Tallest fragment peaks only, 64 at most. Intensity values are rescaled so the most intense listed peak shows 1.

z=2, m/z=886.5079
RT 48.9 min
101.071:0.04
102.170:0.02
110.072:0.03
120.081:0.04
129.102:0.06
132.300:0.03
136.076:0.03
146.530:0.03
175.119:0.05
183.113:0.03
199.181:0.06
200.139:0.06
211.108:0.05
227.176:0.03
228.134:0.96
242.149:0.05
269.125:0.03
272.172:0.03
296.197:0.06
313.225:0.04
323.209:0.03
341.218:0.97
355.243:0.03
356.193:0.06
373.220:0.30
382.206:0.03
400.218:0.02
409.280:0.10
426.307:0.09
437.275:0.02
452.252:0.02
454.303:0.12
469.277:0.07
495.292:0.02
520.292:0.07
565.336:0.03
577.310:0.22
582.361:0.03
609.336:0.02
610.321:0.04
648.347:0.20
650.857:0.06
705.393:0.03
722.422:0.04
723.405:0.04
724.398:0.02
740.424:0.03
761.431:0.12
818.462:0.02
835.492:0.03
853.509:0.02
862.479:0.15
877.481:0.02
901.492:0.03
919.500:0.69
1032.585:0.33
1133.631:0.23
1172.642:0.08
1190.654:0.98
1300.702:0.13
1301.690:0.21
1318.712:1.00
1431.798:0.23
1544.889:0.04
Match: LNLIQGTLGTLAGFPTR
ID confidence: 0.99
Precursor mass error: +1.1 ppm | Precursor neutral mass: 1771.001 Da | Residues whose order the peaks leave open: L1-N2, P15-T16
Assigned peaks:
1318.712,y13+
1190.654,y12+
341.218,b3+
228.134,b2+
919.500,y9+
1032.585,y10+
373.220,y3+
1431.798,y14+
1133.631,y11+
577.310,y5+
1301.690,y13-NH3+
648.347,y6+
862.479,y8+
1300.702,y13-H2O+
761.431,y7+
454.303,b4+
426.307,a4+
1172.642,y12-H2O+
520.292,y4+
469.277,internal NLIQ
650.857,y13-H2O++
200.139,a2+
356.193,y3-NH3+
199.181,internal LI-CO
211.108,b2-NH3+
242.149,internal IQ
175.119,y1+
120.081,Imm-F
313.225,a3+
722.422,b7-H2O+
723.405,b7-NH3+
101.071,Imm-Q
1544.889,y15+
740.424,b7+
582.361,b5+
227.176,internal LI
323.209,b3-H2O+
565.336,b5-NH3+
901.492,y9-H2O+
437.275,b4-NH3+
400.218,internal IQGT
853.509,b8+

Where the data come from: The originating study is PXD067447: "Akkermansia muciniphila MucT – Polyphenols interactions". Taxonomy: Akkermansia muciniphila ATCC BAA-835. Recorded for this sample: strain: MucT (ATCC BAA-835); material: cells; medium: basal medium; treatment: vehicle control; time: 12 h. Enzymatic digestion was performed using trypsin. Acquisition: HCD on Orbitrap Exploris 480.